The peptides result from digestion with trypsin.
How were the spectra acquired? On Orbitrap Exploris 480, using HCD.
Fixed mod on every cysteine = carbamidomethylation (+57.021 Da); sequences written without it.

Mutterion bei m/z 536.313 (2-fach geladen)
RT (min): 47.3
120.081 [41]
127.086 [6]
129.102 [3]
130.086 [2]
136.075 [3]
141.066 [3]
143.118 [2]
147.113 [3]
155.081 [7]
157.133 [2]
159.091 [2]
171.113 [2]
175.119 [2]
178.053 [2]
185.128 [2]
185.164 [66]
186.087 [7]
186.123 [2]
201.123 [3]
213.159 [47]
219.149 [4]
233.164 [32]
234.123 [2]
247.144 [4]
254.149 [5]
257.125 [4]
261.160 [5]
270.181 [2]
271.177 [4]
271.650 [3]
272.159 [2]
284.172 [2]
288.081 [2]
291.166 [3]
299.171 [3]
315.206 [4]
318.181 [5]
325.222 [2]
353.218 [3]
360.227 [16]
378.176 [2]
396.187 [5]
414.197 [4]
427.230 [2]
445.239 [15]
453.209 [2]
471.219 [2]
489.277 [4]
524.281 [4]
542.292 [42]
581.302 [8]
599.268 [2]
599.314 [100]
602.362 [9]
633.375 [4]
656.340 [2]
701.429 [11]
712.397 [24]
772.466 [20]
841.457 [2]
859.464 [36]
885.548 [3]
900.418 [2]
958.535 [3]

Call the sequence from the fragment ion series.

The neutral mass is 1070.611 Da for the 2+ precursor at m/z 536.313.

Start at 19.018 (water plus a proton) and follow the y series from the C-terminus:
y1 147.113: +128.095 = K
y3 291.166: +144.053 = a gap that fits G + S (order open)
y5 445.239: +154.073 = a gap that fits G + P (order open)
y6 542.292: +97.053 = P
y7 599.314: +57.022 = G
y8 712.397: +113.083 = L/I
y9 859.464: +147.067 = F
y10 958.535: +99.071 = V
Gap from the last y ion to MH+: 113.08 = L/I

b ions read from the N-terminal end; the starting point is a proton (1.007):
b2 213.159: +212.152 = a gap that fits L/I + V (order open)
b3 360.227: +147.068 = F

Putting the steps together: LVFLGP[154.073 Da][144.053 Da]K. This is not a full sequence. L = Leu or Ile.

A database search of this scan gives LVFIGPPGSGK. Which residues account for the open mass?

Gap 154.073 -> PG (154.074)
Gap 144.053 -> SG (144.053)
Peptide mass: 1070.612 Da (calculated).

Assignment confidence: high
Labelled peaks: 120.081: immonium F, 127.086: internal-GP-CO, 129.102: y1-H2O, 130.086: y1-NH3, 143.118: internal-IG-CO, 147.113: y1, 155.081: internal-GP, 171.113: internal-IG, 185.164: a2, 186.123: y2-H2O, 213.159: b2, 219.149: internal-VF-CO, 233.164: internal-FI-CO, 247.144: internal-VF, 261.160: internal-FI, 271.650: y6(2+), 291.166: y3, 318.181: internal-FIG, 360.227: b3, 396.187: internal-PPGSG, 427.230: y5-H2O, 445.239: y5, 524.281: y6-H2O, 542.292: y6, 581.302: y7-H2O, 599.314: y7, 712.397: y8, 841.457: y9-H2O, 859.464: y9, 958.535: y10